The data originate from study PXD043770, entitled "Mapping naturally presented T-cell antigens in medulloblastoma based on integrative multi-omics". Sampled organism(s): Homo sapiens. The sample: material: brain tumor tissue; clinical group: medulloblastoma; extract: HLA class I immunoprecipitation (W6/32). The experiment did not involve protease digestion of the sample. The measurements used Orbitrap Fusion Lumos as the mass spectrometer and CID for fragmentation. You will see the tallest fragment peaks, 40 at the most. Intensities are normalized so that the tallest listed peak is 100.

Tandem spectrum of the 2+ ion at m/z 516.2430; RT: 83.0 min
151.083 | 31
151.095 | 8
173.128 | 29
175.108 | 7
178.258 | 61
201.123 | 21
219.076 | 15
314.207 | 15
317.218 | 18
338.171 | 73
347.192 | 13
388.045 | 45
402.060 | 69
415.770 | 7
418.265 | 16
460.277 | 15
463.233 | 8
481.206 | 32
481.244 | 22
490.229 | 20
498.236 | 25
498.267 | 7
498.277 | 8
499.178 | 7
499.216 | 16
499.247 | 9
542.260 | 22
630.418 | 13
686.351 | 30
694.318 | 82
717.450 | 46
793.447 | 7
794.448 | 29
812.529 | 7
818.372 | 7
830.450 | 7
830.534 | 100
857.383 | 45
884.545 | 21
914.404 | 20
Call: NVFEGFYGV
Assignment confidence: 0.99
Modified residues: none; Formula: C50H66N10O14; Monoisotopic mass: 1030.4760 Da; Precursor error: -4.4 ppm; Bond coverage: 5 of 8; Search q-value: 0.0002; Protein: Choline/ethanolamine transporter FLVCR1 (FLVCR1, Q9Y5Y0); Location: 133-141
Peak identities: 175.11 -> y2, 338.17 -> y3, 481.21 -> internal FEGF, 490.23 -> b4, 542.26 -> y5, 694.32 -> b6, 818.37 -> y7, 857.38 -> b7, 914.40 -> b8